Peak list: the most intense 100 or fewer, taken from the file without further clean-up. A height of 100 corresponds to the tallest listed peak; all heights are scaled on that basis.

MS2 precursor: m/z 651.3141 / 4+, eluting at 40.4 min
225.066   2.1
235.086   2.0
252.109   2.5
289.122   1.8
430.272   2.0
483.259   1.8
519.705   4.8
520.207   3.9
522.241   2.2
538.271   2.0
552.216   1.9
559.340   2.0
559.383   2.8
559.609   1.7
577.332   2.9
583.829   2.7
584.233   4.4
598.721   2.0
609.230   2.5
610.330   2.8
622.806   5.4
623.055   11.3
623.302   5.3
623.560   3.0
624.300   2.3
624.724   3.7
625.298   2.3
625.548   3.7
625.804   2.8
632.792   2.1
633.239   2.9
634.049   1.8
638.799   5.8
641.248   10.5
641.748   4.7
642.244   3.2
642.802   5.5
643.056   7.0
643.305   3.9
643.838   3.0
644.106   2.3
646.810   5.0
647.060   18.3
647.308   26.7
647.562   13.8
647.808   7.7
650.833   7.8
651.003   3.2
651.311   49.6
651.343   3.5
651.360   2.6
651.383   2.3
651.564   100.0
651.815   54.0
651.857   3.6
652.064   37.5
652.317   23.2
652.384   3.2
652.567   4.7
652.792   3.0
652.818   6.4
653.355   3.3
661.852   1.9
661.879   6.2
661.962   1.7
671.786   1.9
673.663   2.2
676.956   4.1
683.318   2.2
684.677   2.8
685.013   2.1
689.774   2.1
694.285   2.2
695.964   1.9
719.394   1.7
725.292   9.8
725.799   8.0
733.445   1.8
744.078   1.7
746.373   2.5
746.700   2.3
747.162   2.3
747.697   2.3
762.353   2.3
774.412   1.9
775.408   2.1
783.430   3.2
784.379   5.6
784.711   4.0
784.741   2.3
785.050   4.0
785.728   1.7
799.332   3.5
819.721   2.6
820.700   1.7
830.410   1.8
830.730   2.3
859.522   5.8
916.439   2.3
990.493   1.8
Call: NHNADGYEHQDPAFFGKDSLLVK, 0.90
Modifications: none; Precursor error: +1.0 ppm; Backbone bonds with an ion: 11 of 22; Protein's organism: Bos taurus; Neutral mass: 2601.227 Da; Order taken from the database: A4-D5, Y7-H9, Q10-D11, G16-D18, S19-K23
Assigned peaks: 235.086 -> b2-17, 252.109 -> b2, 430.272 -> y8^2, 519.705 -> b9^2, 520.207 -> b9^2 M+1, 552.216 -> b5, 559.383 -> y5, 577.332 -> y10^2, 609.230 -> b6, 622.806 -> y22^4, 623.055 -> y22^4 M+1, 623.302 -> y22^4 M+2, 641.248 -> b11^2, 641.748 -> b11^2 M+1, 642.244 -> b11^2 M+2, 646.810 -> precursor-18^4, 647.060 -> precursor-17^4, 647.308 -> precursor-17^4 M+1, 647.562 -> precursor-17^4 M+2, 647.808 -> precursor-17^4 M+3, 651.311 -> precursor^4, 689.774 -> b12^2, 725.292 -> b13^2, 725.799 -> b13^2 M+1, 746.373 -> y20^3, 774.412 -> y14-17^2, 784.379 -> y21^3, 784.711 -> y21^3 M+1, 785.050 -> y21^3 M+2, 859.522 -> y8

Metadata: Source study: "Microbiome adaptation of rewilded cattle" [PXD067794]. Origin (species): Bos taurus. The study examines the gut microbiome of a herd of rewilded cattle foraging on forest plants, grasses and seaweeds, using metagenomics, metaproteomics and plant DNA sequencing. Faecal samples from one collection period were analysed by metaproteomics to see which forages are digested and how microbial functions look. Sample conditions: material: feces; setting: rewilded free-ranging herd, forest and coastal foraging; extract: microbial cell protein, in-gel tryptic digest. Proteins were cut into peptides with trypsin. Mass spectrometer used: timsTOF Pro.